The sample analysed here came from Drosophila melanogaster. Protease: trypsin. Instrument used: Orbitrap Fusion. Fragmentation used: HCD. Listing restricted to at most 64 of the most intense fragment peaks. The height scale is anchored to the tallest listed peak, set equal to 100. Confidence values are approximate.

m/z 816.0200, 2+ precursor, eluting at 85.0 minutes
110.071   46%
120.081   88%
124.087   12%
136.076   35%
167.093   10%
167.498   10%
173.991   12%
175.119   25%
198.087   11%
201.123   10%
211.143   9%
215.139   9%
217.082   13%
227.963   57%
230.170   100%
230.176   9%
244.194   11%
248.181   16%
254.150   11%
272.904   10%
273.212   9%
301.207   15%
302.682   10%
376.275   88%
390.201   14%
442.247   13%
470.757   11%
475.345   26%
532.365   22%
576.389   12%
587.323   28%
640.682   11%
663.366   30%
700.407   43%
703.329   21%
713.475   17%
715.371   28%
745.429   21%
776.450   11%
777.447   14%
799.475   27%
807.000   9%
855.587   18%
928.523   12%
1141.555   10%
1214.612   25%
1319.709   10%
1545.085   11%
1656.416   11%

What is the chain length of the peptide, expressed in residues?
A total of 11 residues.

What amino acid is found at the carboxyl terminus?
Residue: lysine (K).

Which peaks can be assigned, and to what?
{"376.275": "y1", "475.345": "y2", "532.365": "y3", "855.587": "y6", "301.207": "b1", "663.366": "b4", "776.450": "b5", "273.212": "a1", "120.081": "imm F", "230.170": "intact tag"}

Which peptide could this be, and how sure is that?
(+229.16)-ATFNLPIIGVK(+229.16) (99%)

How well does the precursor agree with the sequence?
Since the calculated m/z is 816.0185, the error works out to +1.9 ppm.

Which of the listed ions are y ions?
y1, y2, y3 and y6.